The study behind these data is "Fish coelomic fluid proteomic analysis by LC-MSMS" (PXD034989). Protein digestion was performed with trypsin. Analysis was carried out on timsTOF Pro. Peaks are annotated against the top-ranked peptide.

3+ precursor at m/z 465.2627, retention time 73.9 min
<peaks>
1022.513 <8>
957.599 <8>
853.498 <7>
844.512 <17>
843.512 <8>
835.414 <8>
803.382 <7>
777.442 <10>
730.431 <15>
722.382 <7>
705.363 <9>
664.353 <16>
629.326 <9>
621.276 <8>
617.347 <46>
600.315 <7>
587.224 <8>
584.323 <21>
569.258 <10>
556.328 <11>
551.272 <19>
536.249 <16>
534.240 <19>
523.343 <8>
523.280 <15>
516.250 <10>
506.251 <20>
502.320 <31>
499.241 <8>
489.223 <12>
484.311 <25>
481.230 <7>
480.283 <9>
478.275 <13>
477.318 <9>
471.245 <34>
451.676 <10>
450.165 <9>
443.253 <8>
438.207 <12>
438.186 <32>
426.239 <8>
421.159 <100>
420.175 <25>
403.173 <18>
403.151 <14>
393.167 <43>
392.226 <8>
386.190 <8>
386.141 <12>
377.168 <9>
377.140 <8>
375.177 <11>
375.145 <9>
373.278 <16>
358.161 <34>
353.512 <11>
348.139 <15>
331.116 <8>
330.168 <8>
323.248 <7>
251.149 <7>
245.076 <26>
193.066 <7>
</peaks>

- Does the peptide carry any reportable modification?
  Negative.

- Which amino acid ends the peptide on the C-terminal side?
  K = lysine.

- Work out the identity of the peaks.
  b3-NH3: 421.159
y5: 617.347
int. IDE: 358.161
int. IIDE: 471.245
b3: 438.186
y4: 502.320
y4-H2O: 484.311
b3-H2O: 420.175
b4-NH3: 534.240
b4: 551.272
b5: 664.353
y3: 373.278
y6: 730.431
int. NHII: 478.275
b6: 777.442
int. HIII: 477.318
y7: 843.512
y5-NH3: 600.315

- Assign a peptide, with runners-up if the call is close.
  WNHIIIDELLK
Confidence: 0.99
Also possible: none